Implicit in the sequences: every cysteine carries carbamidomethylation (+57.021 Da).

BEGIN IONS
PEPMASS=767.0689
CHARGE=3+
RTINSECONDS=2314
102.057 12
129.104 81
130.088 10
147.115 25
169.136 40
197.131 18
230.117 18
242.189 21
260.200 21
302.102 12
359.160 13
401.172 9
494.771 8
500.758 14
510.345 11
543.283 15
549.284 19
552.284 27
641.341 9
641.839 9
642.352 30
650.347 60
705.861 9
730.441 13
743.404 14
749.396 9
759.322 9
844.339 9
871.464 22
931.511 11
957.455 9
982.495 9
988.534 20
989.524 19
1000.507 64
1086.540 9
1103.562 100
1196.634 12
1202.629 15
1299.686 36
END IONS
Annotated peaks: 147.115 y1, 260.200 y2, 510.345 y4, 730.441 y6, 931.511 y8, 988.534 y9, 494.771 y9^2, 1103.562 y10, 552.284 y10^2, 1202.629 y11, 1299.686 y12, 650.347 y12^2, 242.189 b2, 543.283 b5, 642.352 b6, 743.404 b7, 871.464 b8, 1000.507 b9, 500.758 b9^2, 549.284 b10^2, 1196.634 b11, 129.104 y1-18, 130.088 y1-17, 1086.540 y10-17, 641.341 y12-18^2, 641.839 y12-17^2, 705.861 y13-18^2, 982.495 b9-18, 169.136 internal PV-28, 197.131 internal PV, 230.117 internal TQ, 302.102 internal DGE, 359.160 internal TQE, 401.172 internal DGEV, 102.057 immonium E
Candidates, best first:
* LKDGEVTQEPVN[+0.9840]GSNGYHIIK [highly likely]
Modified residues: deamidation on N12
Monoisotopic mass: 2298.1492 Da
Bonds covered: 14 of 20
Protein's organism: Carnobacterium maltaromaticum
Observed mass: 2298.185 Da
Order not shown by the fragments: L1-K2, D3-E5, S14-N15, G16-Y17, H18-I19

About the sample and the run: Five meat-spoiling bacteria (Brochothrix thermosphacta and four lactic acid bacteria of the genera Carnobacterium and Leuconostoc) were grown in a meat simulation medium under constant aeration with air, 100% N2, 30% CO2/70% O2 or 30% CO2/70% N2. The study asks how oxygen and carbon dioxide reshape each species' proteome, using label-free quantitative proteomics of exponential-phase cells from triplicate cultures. Experimental condition: material: bacterial cells; medium: meat simulation medium; time: exponential growth phase. Digestion was done with trypsin. Instrument: Q Exactive HF-X, HCD.